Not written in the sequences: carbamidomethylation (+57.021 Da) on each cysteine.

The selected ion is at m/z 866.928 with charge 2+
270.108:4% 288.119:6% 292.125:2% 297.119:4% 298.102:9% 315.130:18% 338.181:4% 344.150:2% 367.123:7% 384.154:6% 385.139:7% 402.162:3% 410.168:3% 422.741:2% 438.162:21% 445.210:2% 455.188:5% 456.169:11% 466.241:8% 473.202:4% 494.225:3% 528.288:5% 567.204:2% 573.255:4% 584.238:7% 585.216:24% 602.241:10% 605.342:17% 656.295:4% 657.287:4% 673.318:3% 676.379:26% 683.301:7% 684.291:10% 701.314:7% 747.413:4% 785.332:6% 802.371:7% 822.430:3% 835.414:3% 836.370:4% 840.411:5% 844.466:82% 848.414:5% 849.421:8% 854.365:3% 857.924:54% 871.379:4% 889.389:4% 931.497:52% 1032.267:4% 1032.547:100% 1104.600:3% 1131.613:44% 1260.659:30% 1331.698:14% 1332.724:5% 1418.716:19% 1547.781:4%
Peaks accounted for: 338.181 y(2), 466.241 y(3), 676.379 y(5), 747.413 y(6), 844.466 y(7), 931.497 y(8), 1032.547 y(9), 1131.613 y(10), 1260.659 y(11), 1331.698 y(12), 1418.716 y(13), 1547.781 y(14), 315.130 b(3), 402.162 b(4), 473.202 b(5), 602.241 b(6), 701.314 b(7), 889.389 b(9), 297.119 b(3)-H2O, 298.102 b(3)-NH3, 384.154 b(4)-H2O, 385.139 b(4)-NH3, 455.188 b(5)-H2O, 456.169 b(5)-NH3, 584.238 b(6)-H2O, 585.216 b(6)-NH3, 683.301 b(7)-H2O, 684.291 b(7)-NH3, 785.332 b(8)-NH3, 871.379 b(9)-H2O, 673.318 a(7), 857.924 precursor-H2O++, 270.108 internal-ESA-H2O, 288.119 internal-ESA
Ranking: {"QGESAEVTSPAPIQYR": 0.99}
PTMs: none; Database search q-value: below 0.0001; Protein match: O-antigen biosynthesis protein RfbC (rfbC, Q50864); Location: 550-565; Organism: Myxococcus xanthus; Measured neutral mass: 1731.841 Da

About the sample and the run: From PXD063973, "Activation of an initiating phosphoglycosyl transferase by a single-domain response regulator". The specimen is from Myxococcus xanthus DK 1622. Sample conditions: strain: DK1622 background; material: cells. The protein sample was treated with trypsin for digestion. The fragmentation method was HCD, and the measurements were made on Orbitrap Exploris 480.